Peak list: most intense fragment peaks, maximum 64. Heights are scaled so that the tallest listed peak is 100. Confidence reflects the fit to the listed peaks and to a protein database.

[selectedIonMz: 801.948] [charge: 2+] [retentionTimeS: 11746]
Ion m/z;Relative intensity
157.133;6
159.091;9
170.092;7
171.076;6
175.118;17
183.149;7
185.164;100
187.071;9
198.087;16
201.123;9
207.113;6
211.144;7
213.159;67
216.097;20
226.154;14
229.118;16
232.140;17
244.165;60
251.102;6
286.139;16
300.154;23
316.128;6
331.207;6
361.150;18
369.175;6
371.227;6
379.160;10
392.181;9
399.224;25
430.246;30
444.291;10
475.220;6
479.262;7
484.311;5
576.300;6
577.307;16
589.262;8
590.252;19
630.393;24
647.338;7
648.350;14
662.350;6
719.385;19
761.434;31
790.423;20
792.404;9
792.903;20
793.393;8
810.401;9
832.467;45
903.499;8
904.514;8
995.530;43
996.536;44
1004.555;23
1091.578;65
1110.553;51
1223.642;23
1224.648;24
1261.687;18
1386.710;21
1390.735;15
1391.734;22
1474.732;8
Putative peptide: LVEGISTLAAAFWPK
Estimated confidence: 99%
Elemental formula: C77H119N17O20 | Monoisotopic mass: 1601.8817 Da | Matched intensity: 50% | Organism: Pseudomonas aeruginosa | Observed mass: 1601.881 Da | Order not fixed by the main ion series: L1-V2, P14-K15
Assigned peaks:
185.164,a2
213.159,b2
1091.578,y10
244.165,y2
430.246,y3
399.224,b4
300.154,internal EGI
1004.555,y9
1391.734,y13 iso1
790.423,y7
719.385,y6
1261.687,y12
577.307,y4
229.118,internal VE
286.139,internal VEG
1390.735,y13
226.154,y2-H2O
648.350,y5
201.123,internal IS
159.091,Imm-W
187.071,internal EG
903.499,y8
371.227,a4
Probably co-isolated: QSYLDYAMSVIVGR (2+, m/z 801.40): y1 175.118, b2 216.097, y2 232.140, y3 331.207, b3 379.160, y4 444.291, y6 630.393, y7 761.434, y8 832.467, y9 995.530, y10 1110.553, y11 1223.642, y12 1386.710

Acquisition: The material is from Pseudomonas aeruginosa PAO1. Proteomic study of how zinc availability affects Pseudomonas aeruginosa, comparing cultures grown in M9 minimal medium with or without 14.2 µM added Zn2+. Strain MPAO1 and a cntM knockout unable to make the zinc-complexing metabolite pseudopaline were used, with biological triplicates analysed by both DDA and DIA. Sample conditions: material: cells; medium: M9 minimal medium; time: 16 h (mid-log phase). Proteolytic enzyme: trypsin. Acquisition instrument: Q Exactive.